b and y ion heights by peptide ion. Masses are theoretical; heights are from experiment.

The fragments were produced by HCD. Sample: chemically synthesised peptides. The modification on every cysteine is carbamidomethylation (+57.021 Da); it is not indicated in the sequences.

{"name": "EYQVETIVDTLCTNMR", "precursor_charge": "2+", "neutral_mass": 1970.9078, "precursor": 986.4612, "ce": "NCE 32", "peak_list": {"175.119": [1152, "y1"],"293.113": [974, "b2"],"306.159": [615, "y2"],"420.202": [690, "y3"],"421.172": [4094, "b3"],"520.240": [1300, "b4"],"521.250": [1559, "y4"],"649.283": [517, "b5"],"681.281": [2412, "y5"],"750.330": [477, "b6"],"794.365": [1876, "y6"],"895.412": [4922, "y7"],"1010.439": [6060, "y8"],"1109.508": [10000, "y9"],"1222.592": [3430, "y10"],"1323.640": [5498, "y11"],"1452.682": [5488, "y12"],"1551.750": [2656, "y13"],"1552.720": [1713, "b13"]}}

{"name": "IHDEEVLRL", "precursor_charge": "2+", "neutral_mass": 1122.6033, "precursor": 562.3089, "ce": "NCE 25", "peak_list": {"132.102": [35, "y1"],"251.150": [3623, "b2"],"288.203": [203, "y2"],"366.177": [636, "b3"],"401.287": [202, "y3"],"495.220": [220, "b4"],"496.762": [1091, "b8(2+)"],"500.355": [342, "y4"],"505.767": [10000, "y8(2+)"],"624.262": [194, "b5"],"629.398": [417, "y5"],"723.331": [192, "b6"],"758.441": [973, "y6"],"836.415": [114, "b7"],"873.468": [6191, "y7"],"1010.527": [160, "y8"]}}

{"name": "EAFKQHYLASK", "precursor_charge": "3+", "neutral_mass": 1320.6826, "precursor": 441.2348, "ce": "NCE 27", "peak_list": {"147.113": [3491, "y1"],"201.087": [1644, "b2"],"234.145": [4851, "y2"],"291.168": [689, "y5(2+)"],"305.182": [5747, "y3"],"359.698": [1812, "y6(2+)"],"371.188": [1240, "b6(2+)"],"418.266": [8574, "y4"],"423.727": [751, "y7(2+)"],"452.719": [561, "b7(2+)"],"476.250": [172, "b4"],"487.775": [5596, "y8(2+)"],"509.261": [498, "b8(2+)"],"544.780": [494, "b9(2+)"],"561.309": [10000, "y9(2+)"],"581.329": [7817, "y5"],"588.296": [4102, "b10(2+)"],"596.827": [3735, "y10(2+)"],"604.309": [3984, "b5"],"718.388": [1826, "y6"],"741.368": [1581, "b6"],"846.447": [1455, "y7"]}}

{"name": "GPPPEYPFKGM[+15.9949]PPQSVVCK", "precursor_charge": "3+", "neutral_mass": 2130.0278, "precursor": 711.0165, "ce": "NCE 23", "peak_list": {"147.113": [40, "y1"],"155.081": [3806, "b2"],"252.134": [1534, "b3"],"307.143": [232, "y2"],"349.187": [111, "b4"],"406.212": [87, "y3"],"457.742": [939, "y8(2+)"],"478.230": [201, "b5"],"592.312": [48, "y5"],"609.287": [406, "b11(2+)"],"623.818": [48, "y11(2+)"],"641.293": [447, "b6"],"657.813": [52, "b12(2+)"],"697.352": [32, "y12(2+)"],"706.339": [122, "b13(2+)"],"745.878": [936, "y13(2+)"],"817.424": [128, "y7"],"827.410": [575, "y14(2+)"],"885.414": [48, "b8"],"891.931": [233, "y15(2+)"],"912.953": [99, "b17(2+)"],"914.476": [722, "y8"],"940.458": [5459, "y16(2+)"],"988.984": [10000, "y17(2+)"],"992.968": [34, "b18(2+)"],"1118.533": [129, "y10"],"1217.566": [191, "b11"]}}

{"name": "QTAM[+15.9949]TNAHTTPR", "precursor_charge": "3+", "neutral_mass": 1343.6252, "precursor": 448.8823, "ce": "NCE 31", "peak_list": {"175.119": [3923, "y1"],"230.114": [421, "b2"],"272.172": [3242, "y2"],"306.167": [4607, "y5(2+)"],"341.685": [1632, "y6(2+)"],"373.219": [3093, "y3"],"398.707": [2113, "y7(2+)"],"449.230": [10000, "y8(2+)"],"474.267": [9985, "y4"],"522.748": [2625, "y9(2+)"],"558.267": [2230, "y10(2+)"],"611.326": [6499, "y5"],"682.363": [3127, "y6"],"796.406": [1323, "y7"],"897.454": [1604, "y8"]}}

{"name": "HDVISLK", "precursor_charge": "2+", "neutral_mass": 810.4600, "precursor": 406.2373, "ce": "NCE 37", "peak_list": {"147.113": [8784, "y1"],"253.093": [10000, "b2"],"260.197": [1046, "y2"],"347.229": [2014, "y3"],"352.162": [7212, "b3"],"465.246": [2269, "b4"],"552.278": [1737, "b5"],"674.408": [593, "y6"]}}

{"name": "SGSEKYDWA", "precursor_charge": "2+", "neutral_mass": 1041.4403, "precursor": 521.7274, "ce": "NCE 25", "peak_list": {"145.061": [3198, "b2"],"232.093": [1270, "b3"],"276.134": [3423, "y2"],"361.135": [634, "b4"],"384.164": [414, "b7(2+)"],"449.701": [941, "y7(2+)"],"477.204": [3237, "b8(2+)"],"478.211": [124, "y8(2+)"],"489.230": [664, "b5"],"554.225": [84, "y4"],"652.294": [942, "b6"],"682.320": [1846, "y5"],"767.321": [10000, "b7"],"811.362": [1819, "y6"],"898.394": [2944, "y7"],"953.400": [3547, "b8"],"955.416": [1135, "y8"]}}

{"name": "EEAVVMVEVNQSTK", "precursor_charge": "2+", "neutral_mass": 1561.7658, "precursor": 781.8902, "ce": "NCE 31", "peak_list": {"147.113": [533, "y1"],"248.160": [164, "y2"],"259.092": [3159, "b2"],"330.130": [6445, "b3"],"335.193": [1007, "y3"],"429.198": [3721, "b4"],"463.251": [927, "y4"],"528.266": [1032, "b5"],"577.294": [2988, "y5"],"659.307": [878, "b6"],"676.362": [2874, "y6"],"805.405": [5483, "y7"],"887.418": [224, "b8"],"904.473": [6089, "y8"],"1035.514": [10000, "y9"],"1134.582": [8945, "y10"],"1233.651": [1393, "y11"],"1304.688": [1013, "y12"]}}

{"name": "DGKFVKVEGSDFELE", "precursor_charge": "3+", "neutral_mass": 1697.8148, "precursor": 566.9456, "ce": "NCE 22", "peak_list": {"148.060": [5098, "y1"],"261.145": [2563, "y2"],"301.151": [129, "b3"],"448.219": [127, "b4"],"547.287": [933, "b5"],"581.791": [806, "b11(2+)"],"655.325": [1449, "b12(2+)"],"675.382": [83, "b6"],"719.846": [10000, "b13(2+)"],"774.451": [133, "b7"],"776.388": [3962, "b14(2+)"],"903.493": [146, "b8"],"1438.685": [73, "b13"]}}

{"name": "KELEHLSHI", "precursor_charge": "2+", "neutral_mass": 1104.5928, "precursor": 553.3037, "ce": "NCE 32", "peak_list": {"132.102": [2141, "y1"],"269.161": [10000, "y2"],"356.193": [6096, "y3"],"487.756": [4291, "b8(2+)"],"735.378": [3677, "y6"],"750.414": [3937, "b6"],"837.446": [4529, "b7"],"848.462": [7326, "y7"],"977.505": [5952, "y8"]}}

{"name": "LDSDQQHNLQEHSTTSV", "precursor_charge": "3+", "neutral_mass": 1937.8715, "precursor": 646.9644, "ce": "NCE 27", "peak_list": {"118.086": [2141, "y1"],"205.118": [2871, "y2"],"229.118": [3940, "b2"],"306.166": [269, "y3"],"316.150": [193, "b3"],"316.156": [193, "y6(2+)"],"407.214": [100, "y4"],"431.177": [237, "b4"],"469.702": [121, "b8(2+)"],"494.246": [234, "y5"],"526.244": [173, "b9(2+)"],"559.236": [224, "b5"],"626.799": [315, "y11(2+)"],"631.305": [505, "y6"],"687.294": [217, "b6"],"690.829": [158, "y12(2+)"],"723.324": [845, "b12(2+)"],"754.858": [658, "y13(2+)"],"760.347": [479, "y7"],"766.840": [903, "b13(2+)"],"812.372": [1094, "y14(2+)"],"817.364": [1099, "b14(2+)"],"824.353": [387, "b7"],"855.888": [10000, "y15(2+)"],"867.888": [1844, "b15(2+)"],"888.406": [847, "y8"],"911.404": [2037, "b16(2+)"],"913.401": [7900, "y16(2+)"],"938.396": [461, "b8"],"1001.490": [261, "y9"],"1051.480": [242, "b9"],"1115.533": [500, "y10"],"1179.539": [191, "b10"],"1252.592": [401, "y11"],"1308.582": [334, "b11"]}}

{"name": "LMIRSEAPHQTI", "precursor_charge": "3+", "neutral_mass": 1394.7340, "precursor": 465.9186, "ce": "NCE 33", "peak_list": {"132.102": [7119, "y1"],"233.150": [3762, "y2"],"245.132": [3569, "b2"],"358.216": [2349, "b3"],"361.208": [1611, "y3"],"449.744": [1259, "b8(2+)"],"498.267": [2179, "y4"],"518.274": [2917, "b9(2+)"],"519.770": [2184, "y9(2+)"],"576.312": [10000, "y10(2+)"],"582.303": [2839, "b10(2+)"],"595.320": [3254, "y5"],"632.827": [6567, "b11(2+)"],"641.832": [6260, "y11(2+)"],"730.392": [3008, "b6"],"801.429": [6982, "b7"],"898.482": [1477, "b8"],"1035.540": [1392, "b9"]}}